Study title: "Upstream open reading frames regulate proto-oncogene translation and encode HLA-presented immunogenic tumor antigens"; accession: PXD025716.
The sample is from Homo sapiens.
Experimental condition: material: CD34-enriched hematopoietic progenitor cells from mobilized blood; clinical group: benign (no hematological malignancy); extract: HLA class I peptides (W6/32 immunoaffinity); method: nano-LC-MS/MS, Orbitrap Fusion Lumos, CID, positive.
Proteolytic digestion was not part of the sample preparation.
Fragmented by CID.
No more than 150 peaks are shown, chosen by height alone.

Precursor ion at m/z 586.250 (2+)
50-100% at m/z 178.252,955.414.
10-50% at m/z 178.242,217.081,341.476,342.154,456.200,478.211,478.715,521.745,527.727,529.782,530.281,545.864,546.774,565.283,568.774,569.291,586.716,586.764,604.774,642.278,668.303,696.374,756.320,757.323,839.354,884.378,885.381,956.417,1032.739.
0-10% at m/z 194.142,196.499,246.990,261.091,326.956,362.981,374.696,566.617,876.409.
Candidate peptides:
- SEAGANWNHW - confident, 99%
Mods: none
Elemental formula: C52H66N16O16
Theoretical neutral mass: 1170.4843 Da
Matched intensity: 34%
Protein: Galactose-1-phosphate uridylyltransferase (GALT, P07902)
Residues: 307-316
Organism: Homo sapiens
Neutral mass: 1170.485 Da
Order not shown by the fragments: S1-E2, G4-A5, H9-W10
Fragment assignments: 217.081 [b2], 342.154 [y2], 456.200 [y3], 478.211 [y8^2], 478.715 [y8^2+i], 642.278 [y4], 756.320 [y5], 757.323 [y5+i], 884.378 [y7], 885.381 [y7+i], 955.414 [y8], 956.417 [y8+i]